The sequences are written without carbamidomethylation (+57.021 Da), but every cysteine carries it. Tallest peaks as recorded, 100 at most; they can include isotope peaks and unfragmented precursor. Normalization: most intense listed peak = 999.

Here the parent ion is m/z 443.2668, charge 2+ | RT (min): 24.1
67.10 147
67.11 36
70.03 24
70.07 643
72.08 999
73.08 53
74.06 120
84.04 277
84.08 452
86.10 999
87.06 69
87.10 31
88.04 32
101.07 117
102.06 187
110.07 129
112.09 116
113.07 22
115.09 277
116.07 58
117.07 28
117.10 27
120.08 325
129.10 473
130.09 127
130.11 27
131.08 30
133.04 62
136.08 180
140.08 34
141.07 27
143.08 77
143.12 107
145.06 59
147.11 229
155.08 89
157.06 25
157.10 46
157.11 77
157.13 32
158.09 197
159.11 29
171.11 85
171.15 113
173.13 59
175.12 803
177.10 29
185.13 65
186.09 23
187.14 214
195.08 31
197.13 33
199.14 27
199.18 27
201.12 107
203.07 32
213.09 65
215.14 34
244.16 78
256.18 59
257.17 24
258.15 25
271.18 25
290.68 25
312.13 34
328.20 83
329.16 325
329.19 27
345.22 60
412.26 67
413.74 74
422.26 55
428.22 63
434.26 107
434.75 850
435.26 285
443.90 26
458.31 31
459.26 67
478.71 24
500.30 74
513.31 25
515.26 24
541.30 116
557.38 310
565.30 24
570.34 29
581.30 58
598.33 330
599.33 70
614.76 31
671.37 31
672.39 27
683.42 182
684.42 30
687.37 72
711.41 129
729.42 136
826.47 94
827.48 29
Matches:
  RGDVIGIR, 0.99
Source protein: Lysine--tRNA ligase (TGGT1_205710, A0A125YM18)
Annotation:
72.08	imm(V)
73.08	imm(V) iso1
86.10	imm(L/I)
87.10	imm(L/I) iso1
88.04	imm(D)
112.09	imm(R-NH3)
143.12	int IG-CO
157.11	y1-H2O
158.09	y1-NH3
171.11	int IG
175.12	y1
271.18	y2-NH3
312.13	b3-NH3
328.20	y3-NH3
329.16	b3
345.22	y3
428.22	b4
434.26	p-H2O 2+
434.75	p-NH3 2+
435.26	p-NH3 2+ iso1
458.31	y4
513.31	a5
541.30	b5
557.38	y5
570.34	a6
581.30	b6-NH3
598.33	b6
599.33	b6 iso1
683.42	a7
684.42	a7 iso1
711.41	b7
729.42	y7

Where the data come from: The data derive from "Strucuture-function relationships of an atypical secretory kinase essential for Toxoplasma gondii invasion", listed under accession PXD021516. Derived from Toxoplasma gondii GT1. Proteins were digested with trypsin. The mass spectrometer was Q Exactive Plus.